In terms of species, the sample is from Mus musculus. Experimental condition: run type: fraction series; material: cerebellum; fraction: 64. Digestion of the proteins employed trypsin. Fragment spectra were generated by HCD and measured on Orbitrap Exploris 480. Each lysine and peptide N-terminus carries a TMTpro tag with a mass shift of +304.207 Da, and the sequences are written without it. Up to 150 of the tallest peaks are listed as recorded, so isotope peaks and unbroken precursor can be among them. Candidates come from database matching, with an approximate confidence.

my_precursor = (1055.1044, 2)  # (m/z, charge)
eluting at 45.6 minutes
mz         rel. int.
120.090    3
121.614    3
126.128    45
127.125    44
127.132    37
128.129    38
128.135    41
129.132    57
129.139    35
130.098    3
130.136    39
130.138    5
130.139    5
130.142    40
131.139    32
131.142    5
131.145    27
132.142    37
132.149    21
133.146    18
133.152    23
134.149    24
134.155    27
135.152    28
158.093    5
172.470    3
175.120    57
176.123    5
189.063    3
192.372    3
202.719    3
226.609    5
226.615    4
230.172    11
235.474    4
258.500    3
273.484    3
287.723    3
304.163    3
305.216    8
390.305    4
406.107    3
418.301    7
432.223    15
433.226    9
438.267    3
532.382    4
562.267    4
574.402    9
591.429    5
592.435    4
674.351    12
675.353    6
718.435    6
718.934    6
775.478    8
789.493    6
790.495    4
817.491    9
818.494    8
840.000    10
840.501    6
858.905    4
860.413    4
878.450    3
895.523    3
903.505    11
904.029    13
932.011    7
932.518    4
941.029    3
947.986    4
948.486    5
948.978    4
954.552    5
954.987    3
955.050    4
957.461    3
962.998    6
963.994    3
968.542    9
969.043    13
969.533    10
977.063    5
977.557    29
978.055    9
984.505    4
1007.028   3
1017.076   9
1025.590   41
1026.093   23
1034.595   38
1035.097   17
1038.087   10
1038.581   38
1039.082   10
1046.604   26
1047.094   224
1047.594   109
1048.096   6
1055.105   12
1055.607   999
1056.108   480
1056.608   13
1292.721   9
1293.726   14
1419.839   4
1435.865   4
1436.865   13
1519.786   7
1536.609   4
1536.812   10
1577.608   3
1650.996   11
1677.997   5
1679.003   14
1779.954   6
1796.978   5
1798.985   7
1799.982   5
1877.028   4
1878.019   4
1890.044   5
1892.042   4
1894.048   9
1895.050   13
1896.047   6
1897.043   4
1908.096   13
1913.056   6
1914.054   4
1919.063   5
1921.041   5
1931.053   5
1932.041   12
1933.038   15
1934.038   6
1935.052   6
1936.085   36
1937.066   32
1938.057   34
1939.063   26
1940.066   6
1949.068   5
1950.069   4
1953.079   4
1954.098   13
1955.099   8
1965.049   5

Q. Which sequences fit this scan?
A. IRNEKGEIEQER
Conf.: high, 99%

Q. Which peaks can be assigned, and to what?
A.
175.120	y1 +R
304.163	y2 +E
432.223	y3 +Q
674.351	y5 +IE
860.413	y7 +GE
1292.721	y8 +K
418.301	b1 +I
574.402	b2 +R
817.491	b4 +NE
1435.865	b7 +KGE
718.435	b7++
1677.997	b9 +IE
158.093	y1-NH3
390.305	a1
789.493	a4
1055.105	precursor++
305.216	whole tag
126.128	tag reporter
127.125	tag reporter
127.132	tag reporter
128.129	tag reporter
128.135	tag reporter
129.132	tag reporter
129.139	tag reporter
130.136	tag reporter
130.138	tag reporter
130.139	tag reporter
130.142	tag reporter
131.139	tag reporter
131.142	tag reporter
131.145	tag reporter
132.142	tag reporter
132.149	tag reporter
133.146	tag reporter
133.152	tag reporter
134.149	tag reporter
134.155	tag reporter
135.152	tag reporter
176.123	y1 iso1
433.226	y3 iso1
675.353	y5 iso1
718.934	b7++ iso1
790.495	a4 iso1
818.494	b4 iso1
1293.726	y8 iso1

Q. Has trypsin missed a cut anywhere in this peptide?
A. 2 altogether: after R2 and K5.

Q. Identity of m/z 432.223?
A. m/z 432.223: y3, the last 3 residues (QER), charge 1+.